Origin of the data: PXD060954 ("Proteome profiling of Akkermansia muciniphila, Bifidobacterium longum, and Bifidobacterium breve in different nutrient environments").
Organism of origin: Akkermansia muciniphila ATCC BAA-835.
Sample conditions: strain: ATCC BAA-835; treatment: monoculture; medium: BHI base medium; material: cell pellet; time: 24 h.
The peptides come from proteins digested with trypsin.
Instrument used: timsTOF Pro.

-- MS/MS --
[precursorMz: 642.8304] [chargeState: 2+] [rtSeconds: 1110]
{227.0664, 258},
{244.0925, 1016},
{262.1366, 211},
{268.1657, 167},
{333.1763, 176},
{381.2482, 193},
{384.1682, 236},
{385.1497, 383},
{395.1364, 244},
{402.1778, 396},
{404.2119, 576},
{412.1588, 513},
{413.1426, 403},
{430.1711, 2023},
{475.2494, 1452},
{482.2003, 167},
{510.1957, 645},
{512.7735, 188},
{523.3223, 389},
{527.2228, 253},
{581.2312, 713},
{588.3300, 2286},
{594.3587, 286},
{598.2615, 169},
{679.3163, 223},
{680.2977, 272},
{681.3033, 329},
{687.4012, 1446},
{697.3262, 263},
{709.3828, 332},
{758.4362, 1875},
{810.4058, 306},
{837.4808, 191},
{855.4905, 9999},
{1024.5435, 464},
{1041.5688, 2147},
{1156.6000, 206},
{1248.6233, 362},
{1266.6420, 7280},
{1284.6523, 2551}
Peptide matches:
  QDWPAVIAAADK (99%)
Formula: C58H89N15O18
Precursor error: -3.7 ppm
Intensity explained: 77%
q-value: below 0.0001
Measured neutral mass: 1283.646 Da
Peak identities: y(2) = 262.1366; y(3) = 333.1763; y(4) = 404.2119; y(5) = 475.2494; y(6) = 588.3300; y(7) = 687.4012; y(8) = 758.4362; y(9) = 855.4905; y(10) = 1041.5688; y(11) = 1156.6000; b(2) = 244.0925; b(3) = 430.1711; b(4) = 527.2228; b(5) = 598.2615; b(6) = 697.3262; b(7) = 810.4058; y(9)-H2O = 837.4808; y(10)-NH3 = 1024.5435; y(10)-NH3++ = 512.7735; b(2)-NH3 = 227.0664; b(3)-H2O = 412.1588; b(3)-NH3 = 413.1426; b(4)-NH3 = 510.1957; b(5)-NH3 = 581.2312; b(6)-H2O = 679.3163; b(6)-NH3 = 680.2977; a(3) = 402.1778; precursor = 1284.6523; internal-PAV = 268.1657; internal-PAVI = 381.2482; internal-PAVIAA = 523.3223